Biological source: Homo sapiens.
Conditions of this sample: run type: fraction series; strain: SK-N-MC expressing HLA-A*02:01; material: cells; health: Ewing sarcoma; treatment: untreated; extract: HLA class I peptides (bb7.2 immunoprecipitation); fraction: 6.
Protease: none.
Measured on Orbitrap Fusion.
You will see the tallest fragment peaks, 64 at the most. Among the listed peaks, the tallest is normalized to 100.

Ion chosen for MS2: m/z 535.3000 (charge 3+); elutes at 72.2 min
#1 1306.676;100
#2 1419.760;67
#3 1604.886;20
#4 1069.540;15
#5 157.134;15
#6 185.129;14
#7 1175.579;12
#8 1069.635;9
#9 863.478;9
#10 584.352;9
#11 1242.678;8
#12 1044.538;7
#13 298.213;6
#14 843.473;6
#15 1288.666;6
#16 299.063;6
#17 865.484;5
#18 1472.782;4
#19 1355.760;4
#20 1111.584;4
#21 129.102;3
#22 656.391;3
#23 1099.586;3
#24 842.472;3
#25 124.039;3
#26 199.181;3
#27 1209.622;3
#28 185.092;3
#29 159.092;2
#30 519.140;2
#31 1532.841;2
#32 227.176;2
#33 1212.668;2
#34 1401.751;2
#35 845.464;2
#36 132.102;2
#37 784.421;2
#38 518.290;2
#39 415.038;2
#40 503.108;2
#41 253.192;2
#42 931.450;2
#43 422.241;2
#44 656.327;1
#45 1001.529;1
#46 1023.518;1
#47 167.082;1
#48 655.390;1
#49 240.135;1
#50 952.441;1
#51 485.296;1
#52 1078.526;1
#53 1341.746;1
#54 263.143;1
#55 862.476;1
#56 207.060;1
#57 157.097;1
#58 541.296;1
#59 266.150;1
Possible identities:
* ALLPSVKEDKM[Oxidation]LML (95%)
Monoisotopic mass: 1602.8725 Da | Explained intensity: 63% | Cleavages seen: 7 of 13 | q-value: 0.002 | Organism: Homo sapiens | Measured neutral mass: 1602.878 Da | Residues whose order the peaks leave open: S5-V6, K7-L12
Peak assignments: {"y1": 132.102, "PS-CO internal": 157.097, "a2": 157.134, "PS-H2O internal": 167.082, "PS internal": 185.092, "b2": 185.129, "LL-CO internal": 199.181, "LL internal": 227.176, "y2": 263.143, "b3": 298.213, "PSVKE internal": 541.296, "PSVKED internal": 656.327, "y8": 1023.518, "y10": 1209.622, "y11-CH4SO": 1242.678, "y11-H2O": 1288.666, "y11": 1306.676, "b12": 1341.746, "y12-CH4SO": 1355.760, "y12-H2O": 1401.751, "y12": 1419.760, "b13": 1472.782, "y13": 1532.841}